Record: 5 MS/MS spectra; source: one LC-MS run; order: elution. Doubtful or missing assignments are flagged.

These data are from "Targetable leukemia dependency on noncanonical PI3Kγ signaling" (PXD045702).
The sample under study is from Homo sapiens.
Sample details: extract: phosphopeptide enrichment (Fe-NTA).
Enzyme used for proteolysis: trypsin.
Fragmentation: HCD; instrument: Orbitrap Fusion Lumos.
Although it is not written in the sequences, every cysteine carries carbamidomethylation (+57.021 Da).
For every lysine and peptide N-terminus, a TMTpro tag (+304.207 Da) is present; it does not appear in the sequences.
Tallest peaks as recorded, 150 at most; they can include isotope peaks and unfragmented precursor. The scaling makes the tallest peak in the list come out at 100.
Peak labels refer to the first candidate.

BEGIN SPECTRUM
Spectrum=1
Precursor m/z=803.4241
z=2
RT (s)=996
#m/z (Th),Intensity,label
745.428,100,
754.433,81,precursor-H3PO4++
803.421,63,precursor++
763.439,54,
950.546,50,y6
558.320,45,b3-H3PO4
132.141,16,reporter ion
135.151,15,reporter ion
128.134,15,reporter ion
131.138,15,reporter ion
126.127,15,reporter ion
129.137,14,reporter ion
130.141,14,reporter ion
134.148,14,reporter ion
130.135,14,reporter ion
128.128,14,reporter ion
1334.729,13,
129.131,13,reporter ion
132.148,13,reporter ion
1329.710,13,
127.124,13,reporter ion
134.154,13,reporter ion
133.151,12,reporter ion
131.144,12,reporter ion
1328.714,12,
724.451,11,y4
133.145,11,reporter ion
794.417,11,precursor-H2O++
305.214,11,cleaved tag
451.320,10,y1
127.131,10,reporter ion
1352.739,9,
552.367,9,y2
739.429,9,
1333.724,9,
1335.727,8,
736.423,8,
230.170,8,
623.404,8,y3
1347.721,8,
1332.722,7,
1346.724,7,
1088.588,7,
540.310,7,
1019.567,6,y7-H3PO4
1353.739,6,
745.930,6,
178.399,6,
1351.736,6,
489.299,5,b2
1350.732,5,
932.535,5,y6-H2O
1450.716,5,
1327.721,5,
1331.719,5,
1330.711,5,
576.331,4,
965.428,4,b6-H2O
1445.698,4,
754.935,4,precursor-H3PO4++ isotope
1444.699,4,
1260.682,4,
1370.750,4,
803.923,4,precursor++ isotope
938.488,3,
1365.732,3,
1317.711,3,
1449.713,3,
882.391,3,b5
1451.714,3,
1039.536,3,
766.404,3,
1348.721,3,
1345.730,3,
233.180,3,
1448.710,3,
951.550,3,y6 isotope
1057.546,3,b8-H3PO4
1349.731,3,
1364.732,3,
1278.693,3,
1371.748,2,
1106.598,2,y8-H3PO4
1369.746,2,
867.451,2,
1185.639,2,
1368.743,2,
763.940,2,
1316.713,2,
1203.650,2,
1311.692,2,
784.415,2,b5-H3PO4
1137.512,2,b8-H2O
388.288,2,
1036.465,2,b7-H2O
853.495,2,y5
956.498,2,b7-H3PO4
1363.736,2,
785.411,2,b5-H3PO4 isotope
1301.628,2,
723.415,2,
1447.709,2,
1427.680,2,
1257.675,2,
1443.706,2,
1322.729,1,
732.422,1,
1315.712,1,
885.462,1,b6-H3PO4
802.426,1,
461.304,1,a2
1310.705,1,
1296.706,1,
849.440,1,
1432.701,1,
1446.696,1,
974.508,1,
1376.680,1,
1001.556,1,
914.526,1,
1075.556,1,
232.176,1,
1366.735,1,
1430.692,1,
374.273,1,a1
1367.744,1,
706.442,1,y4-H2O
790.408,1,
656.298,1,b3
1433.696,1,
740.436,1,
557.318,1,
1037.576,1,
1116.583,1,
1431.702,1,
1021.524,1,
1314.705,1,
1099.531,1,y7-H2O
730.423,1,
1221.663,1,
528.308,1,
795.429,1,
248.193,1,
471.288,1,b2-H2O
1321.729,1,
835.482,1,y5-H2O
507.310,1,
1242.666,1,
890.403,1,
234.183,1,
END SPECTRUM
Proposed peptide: PSS(+79.97)PETATK
Estimated probability: 98%

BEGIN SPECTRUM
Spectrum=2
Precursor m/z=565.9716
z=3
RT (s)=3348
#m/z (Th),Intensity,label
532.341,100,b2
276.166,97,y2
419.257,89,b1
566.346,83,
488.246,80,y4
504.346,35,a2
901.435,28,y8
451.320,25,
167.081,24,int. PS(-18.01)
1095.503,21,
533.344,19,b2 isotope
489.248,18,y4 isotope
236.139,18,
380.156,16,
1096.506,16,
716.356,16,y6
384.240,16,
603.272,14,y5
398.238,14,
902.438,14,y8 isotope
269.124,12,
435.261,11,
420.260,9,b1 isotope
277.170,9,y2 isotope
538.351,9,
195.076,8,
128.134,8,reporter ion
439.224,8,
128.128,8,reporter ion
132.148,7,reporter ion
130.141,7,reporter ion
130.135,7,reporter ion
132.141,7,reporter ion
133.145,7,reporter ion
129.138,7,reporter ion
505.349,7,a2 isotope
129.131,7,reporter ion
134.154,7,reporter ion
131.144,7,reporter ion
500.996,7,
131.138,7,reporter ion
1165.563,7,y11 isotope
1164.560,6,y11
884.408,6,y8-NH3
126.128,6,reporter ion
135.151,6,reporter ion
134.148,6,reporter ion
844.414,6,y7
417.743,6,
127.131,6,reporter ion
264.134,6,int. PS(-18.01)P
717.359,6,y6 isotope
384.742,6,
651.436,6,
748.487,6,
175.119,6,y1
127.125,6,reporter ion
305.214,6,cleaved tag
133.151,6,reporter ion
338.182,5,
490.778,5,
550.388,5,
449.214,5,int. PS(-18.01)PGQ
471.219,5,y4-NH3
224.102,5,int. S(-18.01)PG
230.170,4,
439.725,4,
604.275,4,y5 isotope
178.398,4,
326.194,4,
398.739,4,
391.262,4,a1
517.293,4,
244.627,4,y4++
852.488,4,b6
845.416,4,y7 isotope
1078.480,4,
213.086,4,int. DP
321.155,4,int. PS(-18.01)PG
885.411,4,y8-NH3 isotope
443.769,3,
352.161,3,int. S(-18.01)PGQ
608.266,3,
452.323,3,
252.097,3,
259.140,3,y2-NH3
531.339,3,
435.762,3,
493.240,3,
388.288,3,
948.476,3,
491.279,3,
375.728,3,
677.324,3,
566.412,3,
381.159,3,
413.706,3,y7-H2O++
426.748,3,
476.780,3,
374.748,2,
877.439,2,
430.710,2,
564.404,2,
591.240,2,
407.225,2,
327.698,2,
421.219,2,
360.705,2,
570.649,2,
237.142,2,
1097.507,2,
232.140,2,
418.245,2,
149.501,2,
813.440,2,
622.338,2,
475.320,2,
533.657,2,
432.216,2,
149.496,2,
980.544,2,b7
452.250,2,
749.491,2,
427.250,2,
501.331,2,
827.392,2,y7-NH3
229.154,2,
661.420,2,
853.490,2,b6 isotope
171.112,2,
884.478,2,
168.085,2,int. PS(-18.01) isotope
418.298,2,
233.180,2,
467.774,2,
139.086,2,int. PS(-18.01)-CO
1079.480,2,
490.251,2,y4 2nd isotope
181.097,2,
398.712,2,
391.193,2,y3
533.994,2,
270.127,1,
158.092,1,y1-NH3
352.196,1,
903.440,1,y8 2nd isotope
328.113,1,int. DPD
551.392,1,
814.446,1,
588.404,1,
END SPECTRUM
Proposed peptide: NIPS(-18.01)PGQLDPDTR
Estimated probability: 85%

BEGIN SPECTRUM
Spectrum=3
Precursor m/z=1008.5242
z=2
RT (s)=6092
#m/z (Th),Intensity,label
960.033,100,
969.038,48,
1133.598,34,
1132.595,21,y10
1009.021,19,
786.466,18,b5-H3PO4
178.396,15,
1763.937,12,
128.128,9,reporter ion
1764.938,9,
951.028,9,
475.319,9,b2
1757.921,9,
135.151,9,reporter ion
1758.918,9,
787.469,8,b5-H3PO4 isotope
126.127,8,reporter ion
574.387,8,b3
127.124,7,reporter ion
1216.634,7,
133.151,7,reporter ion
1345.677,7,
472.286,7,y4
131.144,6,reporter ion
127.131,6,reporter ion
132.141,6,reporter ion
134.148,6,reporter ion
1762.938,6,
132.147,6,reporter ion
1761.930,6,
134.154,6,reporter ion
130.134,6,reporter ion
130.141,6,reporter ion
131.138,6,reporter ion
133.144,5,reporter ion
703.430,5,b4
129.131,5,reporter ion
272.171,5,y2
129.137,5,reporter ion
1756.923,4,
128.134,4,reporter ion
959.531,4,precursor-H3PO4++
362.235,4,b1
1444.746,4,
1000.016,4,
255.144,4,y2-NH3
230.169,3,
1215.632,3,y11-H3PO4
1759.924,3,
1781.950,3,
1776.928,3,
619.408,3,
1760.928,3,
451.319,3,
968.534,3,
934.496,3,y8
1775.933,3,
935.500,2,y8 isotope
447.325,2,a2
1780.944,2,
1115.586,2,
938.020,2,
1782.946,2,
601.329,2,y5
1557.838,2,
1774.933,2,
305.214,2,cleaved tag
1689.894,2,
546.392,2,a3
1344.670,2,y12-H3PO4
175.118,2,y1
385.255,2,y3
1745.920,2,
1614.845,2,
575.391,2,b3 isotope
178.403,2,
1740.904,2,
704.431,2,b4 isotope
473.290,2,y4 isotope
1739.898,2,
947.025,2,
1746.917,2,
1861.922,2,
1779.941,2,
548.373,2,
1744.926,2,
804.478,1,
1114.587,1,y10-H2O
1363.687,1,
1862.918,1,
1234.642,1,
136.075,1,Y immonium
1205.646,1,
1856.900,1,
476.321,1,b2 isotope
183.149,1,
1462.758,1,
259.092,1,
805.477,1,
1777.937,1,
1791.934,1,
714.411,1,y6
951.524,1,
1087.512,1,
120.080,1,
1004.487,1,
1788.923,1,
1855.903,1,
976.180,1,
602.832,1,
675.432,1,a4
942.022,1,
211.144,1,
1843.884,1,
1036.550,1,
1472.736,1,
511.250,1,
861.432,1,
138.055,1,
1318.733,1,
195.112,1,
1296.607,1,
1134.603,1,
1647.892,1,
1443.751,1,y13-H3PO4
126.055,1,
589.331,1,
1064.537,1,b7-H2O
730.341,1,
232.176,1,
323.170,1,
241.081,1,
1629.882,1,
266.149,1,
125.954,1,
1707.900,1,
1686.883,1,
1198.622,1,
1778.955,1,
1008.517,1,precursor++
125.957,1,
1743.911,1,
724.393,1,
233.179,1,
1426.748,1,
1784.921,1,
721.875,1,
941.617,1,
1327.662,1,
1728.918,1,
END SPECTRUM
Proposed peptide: GLVET(+79.97)PTGYIESLPR
Estimated probability: 98%

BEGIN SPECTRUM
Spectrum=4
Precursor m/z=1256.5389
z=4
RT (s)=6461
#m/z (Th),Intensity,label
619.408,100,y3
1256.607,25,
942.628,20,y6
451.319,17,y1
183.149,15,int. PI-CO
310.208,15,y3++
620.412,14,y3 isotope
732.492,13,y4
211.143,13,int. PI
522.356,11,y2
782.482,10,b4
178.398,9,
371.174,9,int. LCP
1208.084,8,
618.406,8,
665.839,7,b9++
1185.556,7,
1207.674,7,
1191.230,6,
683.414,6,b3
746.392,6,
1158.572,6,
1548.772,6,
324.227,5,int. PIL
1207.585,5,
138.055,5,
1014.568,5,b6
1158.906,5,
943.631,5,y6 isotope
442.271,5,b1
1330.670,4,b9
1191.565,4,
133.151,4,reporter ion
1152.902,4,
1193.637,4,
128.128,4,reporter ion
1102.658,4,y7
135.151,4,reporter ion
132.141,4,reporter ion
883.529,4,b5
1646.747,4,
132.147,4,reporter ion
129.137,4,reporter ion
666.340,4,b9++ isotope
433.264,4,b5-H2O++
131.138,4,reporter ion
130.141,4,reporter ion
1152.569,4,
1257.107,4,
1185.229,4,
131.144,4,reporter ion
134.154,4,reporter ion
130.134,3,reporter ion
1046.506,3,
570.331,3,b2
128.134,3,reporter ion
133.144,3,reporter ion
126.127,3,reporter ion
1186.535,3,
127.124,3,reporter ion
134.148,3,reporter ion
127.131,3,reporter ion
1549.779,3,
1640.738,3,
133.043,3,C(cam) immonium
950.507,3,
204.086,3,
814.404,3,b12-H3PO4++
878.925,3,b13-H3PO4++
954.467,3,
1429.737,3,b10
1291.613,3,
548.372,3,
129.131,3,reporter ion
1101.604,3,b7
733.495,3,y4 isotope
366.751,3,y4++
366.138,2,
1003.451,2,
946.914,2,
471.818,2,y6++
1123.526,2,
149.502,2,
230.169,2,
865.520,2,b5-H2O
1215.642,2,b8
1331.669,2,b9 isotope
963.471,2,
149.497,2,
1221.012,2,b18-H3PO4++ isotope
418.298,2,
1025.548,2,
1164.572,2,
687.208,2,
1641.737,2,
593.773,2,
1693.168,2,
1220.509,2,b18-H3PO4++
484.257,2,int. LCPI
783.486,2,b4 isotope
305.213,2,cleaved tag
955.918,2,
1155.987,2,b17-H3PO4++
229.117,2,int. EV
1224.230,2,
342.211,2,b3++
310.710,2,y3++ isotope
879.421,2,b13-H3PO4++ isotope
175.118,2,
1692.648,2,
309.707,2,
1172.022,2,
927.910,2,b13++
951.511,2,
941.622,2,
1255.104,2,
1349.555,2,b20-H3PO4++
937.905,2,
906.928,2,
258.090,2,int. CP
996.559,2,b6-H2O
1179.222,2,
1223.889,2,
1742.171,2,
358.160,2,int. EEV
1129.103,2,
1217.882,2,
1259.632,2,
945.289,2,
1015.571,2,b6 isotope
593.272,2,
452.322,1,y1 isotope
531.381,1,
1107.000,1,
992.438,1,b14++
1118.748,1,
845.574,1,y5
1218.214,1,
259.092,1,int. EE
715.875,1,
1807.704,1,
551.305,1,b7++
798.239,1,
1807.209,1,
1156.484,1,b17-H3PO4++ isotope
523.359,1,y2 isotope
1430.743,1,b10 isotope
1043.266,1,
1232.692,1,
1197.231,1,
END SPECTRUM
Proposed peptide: HQIVTMSNDVS(+79.97)EEES(+79.97)EEEEEDS(+79.97)DEEEVELCPILPAK
Estimated probability: 90%

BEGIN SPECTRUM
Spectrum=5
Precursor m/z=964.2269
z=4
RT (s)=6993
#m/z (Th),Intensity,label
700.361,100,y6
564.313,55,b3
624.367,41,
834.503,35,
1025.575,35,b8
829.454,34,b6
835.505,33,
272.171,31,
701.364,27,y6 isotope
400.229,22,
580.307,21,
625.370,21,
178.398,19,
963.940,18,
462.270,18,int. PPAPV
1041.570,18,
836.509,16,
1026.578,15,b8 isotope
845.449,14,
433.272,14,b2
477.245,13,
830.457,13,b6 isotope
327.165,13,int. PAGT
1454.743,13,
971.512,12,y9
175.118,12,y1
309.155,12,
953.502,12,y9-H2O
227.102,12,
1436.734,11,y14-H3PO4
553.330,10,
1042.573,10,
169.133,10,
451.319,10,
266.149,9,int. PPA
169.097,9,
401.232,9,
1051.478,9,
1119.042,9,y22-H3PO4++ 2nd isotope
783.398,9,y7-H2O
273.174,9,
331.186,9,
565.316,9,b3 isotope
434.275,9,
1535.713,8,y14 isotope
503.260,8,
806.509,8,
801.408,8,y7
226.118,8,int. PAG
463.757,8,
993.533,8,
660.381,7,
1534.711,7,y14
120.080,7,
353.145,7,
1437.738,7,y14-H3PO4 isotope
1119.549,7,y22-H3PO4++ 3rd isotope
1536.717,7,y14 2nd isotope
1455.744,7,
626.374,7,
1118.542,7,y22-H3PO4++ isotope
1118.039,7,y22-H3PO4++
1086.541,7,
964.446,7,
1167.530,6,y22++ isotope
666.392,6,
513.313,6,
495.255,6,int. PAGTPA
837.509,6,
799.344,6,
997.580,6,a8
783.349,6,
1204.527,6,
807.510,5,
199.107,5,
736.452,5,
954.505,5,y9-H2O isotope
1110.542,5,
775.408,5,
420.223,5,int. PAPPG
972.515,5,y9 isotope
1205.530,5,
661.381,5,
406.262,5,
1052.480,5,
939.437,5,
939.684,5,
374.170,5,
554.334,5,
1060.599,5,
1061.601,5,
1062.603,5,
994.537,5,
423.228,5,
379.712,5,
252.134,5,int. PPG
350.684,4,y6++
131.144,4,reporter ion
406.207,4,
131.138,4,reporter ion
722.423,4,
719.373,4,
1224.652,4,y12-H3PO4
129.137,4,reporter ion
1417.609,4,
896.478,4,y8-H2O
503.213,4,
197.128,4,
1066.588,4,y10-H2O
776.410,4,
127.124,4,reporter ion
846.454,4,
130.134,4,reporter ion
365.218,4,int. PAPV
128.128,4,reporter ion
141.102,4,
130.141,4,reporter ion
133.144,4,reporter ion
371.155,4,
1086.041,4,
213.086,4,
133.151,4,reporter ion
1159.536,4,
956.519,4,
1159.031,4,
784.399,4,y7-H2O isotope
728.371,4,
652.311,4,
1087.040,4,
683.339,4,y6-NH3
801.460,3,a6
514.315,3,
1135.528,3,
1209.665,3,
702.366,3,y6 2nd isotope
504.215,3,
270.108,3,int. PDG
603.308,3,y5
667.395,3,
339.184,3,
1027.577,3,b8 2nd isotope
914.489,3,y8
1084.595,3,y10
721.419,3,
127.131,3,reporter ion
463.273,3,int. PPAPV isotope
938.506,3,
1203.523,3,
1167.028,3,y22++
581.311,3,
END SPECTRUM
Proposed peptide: GAMPPAPVPAGTPAPPGPATMM(+15.99)PDGT(+79.97)LGLTPPTTER with an M+2 precursor
Estimated probability: 55%
Competing matches: GAMPPAPVPAGTPAPPGPATMM(+15.99)PDGTLGLT(+79.97)PPTTER with an M+2 precursor, probability 30%
Positional isomers that this scan does not fully resolve.